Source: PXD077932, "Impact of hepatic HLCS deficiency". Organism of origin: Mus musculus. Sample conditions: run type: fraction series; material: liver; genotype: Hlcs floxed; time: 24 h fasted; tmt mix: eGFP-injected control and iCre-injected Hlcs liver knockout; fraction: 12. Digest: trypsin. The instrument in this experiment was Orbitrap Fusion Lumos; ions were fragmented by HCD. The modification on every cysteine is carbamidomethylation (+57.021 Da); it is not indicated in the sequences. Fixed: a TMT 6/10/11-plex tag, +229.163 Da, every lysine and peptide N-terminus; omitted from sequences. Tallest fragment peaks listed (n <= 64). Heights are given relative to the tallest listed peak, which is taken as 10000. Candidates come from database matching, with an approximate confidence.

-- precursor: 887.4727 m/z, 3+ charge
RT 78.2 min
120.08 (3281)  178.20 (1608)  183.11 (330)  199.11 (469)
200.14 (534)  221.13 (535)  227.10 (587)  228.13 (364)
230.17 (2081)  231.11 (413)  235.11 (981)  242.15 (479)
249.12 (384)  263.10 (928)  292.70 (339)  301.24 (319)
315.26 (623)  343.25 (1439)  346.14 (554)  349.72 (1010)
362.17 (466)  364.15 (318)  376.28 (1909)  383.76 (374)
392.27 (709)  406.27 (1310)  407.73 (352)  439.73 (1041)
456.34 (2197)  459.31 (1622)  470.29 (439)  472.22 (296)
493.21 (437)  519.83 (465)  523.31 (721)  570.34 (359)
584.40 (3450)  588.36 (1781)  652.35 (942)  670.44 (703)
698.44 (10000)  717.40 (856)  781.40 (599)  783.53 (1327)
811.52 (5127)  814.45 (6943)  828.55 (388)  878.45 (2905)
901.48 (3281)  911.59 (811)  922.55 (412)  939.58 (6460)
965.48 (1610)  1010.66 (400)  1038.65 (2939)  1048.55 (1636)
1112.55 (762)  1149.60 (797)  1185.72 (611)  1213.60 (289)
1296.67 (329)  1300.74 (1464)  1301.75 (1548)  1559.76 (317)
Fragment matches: 698.44: b4+; 814.45: y5-CH4SO+; 939.58: b6+; 811.52: b5+; 584.40: b3+; 120.08: imm F; 901.48: y6-CH4SO+; 1038.65: b7+; 878.45: y5+; 456.34: b2+; 230.17: tag ion; 376.28: y1+; 588.36: y3-CH4SO+; 1048.55: y7-CH4SO+; 459.31: y2-CH4SO+; 965.48: y6+; 1301.75: b9+ iso1; 1300.74: b9+; 343.25: b1+; 783.53: a5+; 439.73: y5++; 235.11: int(FS); 652.35: y3+; 263.10: int(FD); 717.40: y4-CH4SO+; 911.59: a6+; 1149.60: y8-CH4SO+; 1112.55: y7+; 523.31: y2+; 670.44: a4+; 315.26: a1+; 1185.72: b8+; 781.40: y4+; 227.10: int(PE); 346.14: int(DFT-H2O); 221.13: int(FT-CO); 200.14: int(NI-CO); 242.15: int(LQ); 199.11: int(PE-CO); 362.17: int(VFD); 231.11: int(FT-H2O); 922.55: b6-NH3+; 1010.66: a7+; 249.12: int(FT); 228.13: int(NI); 407.73: y5-CH4SO++; 1296.67: y9-CH4SO+; 364.15: int(DFT); 1213.60: y8+
Proposed peptide: ILQNIQVFDFTFSPEEM[Oxidation]K (99%)
Mods: oxidation on M17; Mass error: -0.4 ppm; Matched intensity: 90%; Backbone bonds with an ion: 17 of 17; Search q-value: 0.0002; From protein: Aldo-keto reductase family 1 member A1 (Akr1a1, Q9JII6); Position in protein: 270-287; Protein's organism: Mus musculus; Neutral mass: 2659.396 Da; Residues the ladder does not order: none